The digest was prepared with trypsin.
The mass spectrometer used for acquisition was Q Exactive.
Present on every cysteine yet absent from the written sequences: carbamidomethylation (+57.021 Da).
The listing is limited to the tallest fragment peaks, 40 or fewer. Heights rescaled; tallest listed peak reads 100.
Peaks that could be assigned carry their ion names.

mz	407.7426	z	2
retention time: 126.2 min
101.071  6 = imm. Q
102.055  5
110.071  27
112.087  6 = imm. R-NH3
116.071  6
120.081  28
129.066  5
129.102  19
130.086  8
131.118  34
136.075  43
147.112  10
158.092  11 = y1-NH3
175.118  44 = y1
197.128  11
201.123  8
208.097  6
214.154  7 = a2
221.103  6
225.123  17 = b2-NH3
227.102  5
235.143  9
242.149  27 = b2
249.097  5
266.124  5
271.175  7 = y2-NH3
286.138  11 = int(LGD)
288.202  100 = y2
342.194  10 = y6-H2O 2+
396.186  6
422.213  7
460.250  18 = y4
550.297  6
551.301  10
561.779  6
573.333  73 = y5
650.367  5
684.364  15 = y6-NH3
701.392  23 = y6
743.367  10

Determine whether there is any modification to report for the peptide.
No, there is none to report.

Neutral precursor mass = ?
813.471 Da, obtained as 2 × (m/z − 1.00728).

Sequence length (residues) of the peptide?
It has 7 residues.

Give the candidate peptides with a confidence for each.
IQLGDLR - 0.99

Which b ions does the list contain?
b2.

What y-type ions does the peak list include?
y1, y2, y4, y5 and y6.

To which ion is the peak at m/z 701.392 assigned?
The peak at m/z 701.392 is y6: the last 6 residues (QLGDLR), charge 1+.